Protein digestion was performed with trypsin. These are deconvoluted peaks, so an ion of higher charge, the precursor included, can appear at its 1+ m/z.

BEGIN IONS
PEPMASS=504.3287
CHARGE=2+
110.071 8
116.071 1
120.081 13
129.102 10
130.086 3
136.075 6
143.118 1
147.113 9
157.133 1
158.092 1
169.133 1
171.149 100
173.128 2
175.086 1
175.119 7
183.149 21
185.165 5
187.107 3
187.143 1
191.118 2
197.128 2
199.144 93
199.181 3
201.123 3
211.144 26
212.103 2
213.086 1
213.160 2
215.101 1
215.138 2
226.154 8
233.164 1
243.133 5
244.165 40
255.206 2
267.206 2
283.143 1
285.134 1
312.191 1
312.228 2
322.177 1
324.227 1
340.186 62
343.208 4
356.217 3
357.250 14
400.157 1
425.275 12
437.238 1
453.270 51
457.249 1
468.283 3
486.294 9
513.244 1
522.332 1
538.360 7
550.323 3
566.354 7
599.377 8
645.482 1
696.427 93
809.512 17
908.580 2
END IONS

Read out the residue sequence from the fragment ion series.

Precursor m/z = 504.3287, charge = 2+, neutral mass = 1006.643 Da.

y series (read from the C-terminus; start 19.018, water plus a proton):
y1 147.113: +128.095 = K
y2 244.165: +97.052 = P
y3 357.250: +113.085 = L/I
y4 486.294: +129.044 = E
y5 599.377: +113.083 = L/I
y6 696.427: +97.050 = P
y7 809.512: +113.085 = L/I
y8 908.580: +99.068 = V
Delta (MH+ - last y): 99.07 = V

Series: b; read from: N-terminus; start: a proton (1.007):
b2 199.144: +198.137 = maybe V + V
b3 312.228: +113.084 = L/I

The match is the peptide VVIPLELPK. Its calculated mass is 1006.643 Da. Telling L from I takes more than these masses.

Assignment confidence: 0.99
Labelled peaks: 147.113 (y1), 244.165 (y2), 357.250 (y3), 486.294 (y4), 599.377 (y5), 696.427 (y6), 809.512 (y7), 908.580 (y8), 199.144 (b2), 312.228 (b3), 129.102 (y1-H2O), 130.086 (y1-NH3), 226.154 (y2-H2O), 468.283 (y4-H2O), 171.149 (a2), 183.149 (internal-IP-CO), 185.165 (internal-VI-CO), 211.144 (internal-IP), 213.160 (internal-VI), 215.138 (internal-LE-CO), 243.133 (internal-LE), 322.177 (internal-PLE-H2O), 324.227 (internal-IPL), 340.186 (internal-PLE), 356.217 (internal-LEL), 453.270 (internal-IPLE), 550.323 (internal-PLELP)